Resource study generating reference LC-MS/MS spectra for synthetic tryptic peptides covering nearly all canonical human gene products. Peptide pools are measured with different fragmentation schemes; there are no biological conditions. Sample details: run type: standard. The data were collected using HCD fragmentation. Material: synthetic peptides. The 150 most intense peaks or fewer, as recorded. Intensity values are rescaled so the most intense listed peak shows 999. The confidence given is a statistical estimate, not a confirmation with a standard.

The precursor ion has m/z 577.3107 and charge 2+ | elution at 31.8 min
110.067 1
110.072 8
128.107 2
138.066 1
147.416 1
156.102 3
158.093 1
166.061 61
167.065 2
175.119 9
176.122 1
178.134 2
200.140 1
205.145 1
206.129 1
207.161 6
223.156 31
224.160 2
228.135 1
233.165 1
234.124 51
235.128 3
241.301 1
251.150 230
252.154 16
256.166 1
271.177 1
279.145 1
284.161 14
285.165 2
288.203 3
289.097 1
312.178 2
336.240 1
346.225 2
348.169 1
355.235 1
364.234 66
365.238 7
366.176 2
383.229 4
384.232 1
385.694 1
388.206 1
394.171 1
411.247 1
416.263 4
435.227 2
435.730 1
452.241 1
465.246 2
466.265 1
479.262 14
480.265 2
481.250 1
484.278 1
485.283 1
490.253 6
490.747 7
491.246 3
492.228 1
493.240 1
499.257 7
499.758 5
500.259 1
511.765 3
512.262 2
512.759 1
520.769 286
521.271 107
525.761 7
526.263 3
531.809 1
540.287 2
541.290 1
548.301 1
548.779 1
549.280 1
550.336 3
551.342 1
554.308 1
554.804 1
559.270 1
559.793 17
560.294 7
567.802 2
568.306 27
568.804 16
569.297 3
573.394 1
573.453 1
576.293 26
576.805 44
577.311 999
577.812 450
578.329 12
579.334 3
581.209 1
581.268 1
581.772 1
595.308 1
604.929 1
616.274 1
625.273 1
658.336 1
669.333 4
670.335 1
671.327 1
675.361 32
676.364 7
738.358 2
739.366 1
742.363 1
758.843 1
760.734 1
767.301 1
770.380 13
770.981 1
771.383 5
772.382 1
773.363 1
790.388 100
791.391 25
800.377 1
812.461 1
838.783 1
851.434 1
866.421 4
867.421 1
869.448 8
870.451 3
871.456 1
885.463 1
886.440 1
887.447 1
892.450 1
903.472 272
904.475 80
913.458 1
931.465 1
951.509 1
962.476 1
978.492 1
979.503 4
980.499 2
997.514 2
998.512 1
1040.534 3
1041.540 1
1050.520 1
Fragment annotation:
ion	m/z
y1 +R	175.119
y2 +L	288.203
y3 +Q	416.263
y5 +VC[Carbamidomethyl]	675.361
y6 +D	790.388
y7 +L	903.472
y7++	452.241
y8 +H	1040.534
y8++	520.769
b2 +IH	251.150
b3 +L	364.234
b4 +D	479.262
b6 +VC[Carbamidomethyl]	738.358
b7 +Q	866.421
b8 +L	979.503
b8++	490.253
y1-NH3	158.093
y2-NH3	271.177
y4-NH3	559.270
y5-NH3	658.336
y6-NH3	773.363
y7-H2O	885.463
y7-NH3	886.440
y8-H2O++	511.765
b3-H2O	346.225
b8-NH3	962.476
b8-H2O++	481.250
a2	223.156
a3	336.240
a8	951.509
p-H2O++	568.306
p++	577.311
int. C[Carbamidomethyl]Q	289.097
int. HLD	366.176
int. HLDV	465.246
immonium H	110.072
y1 M+1	176.122
a2 M+1	224.160
b2 M+1	252.154
b3 M+1	365.238
b4 M+1	480.265
y8-H2O++ M+1	512.262
y8-H2O++ M+2	512.759
y8++ M+1	521.271
p-H2O++ M+1	568.804
p++ M+1	577.812
y5 M+1	676.364
b6 M+1	739.366
y6 M+1	791.391
b7 M+1	867.421
y7-NH3 M+1	887.447
y7 M+1	904.475
b8 M+1	980.499
y8 M+1	1041.540
Best match: IHLDVC[Carbamidomethyl]QLR - 99%
Molecular formula: C49H84N16O14S
Calculated mass: 1152.6074 Da
Error: -0.4 ppm
Explained intensity: 88%
Cleavages seen: 7 of 8
Precursor neutral mass: 1152.607 Da
Order not fixed by the main ion series: V5-C6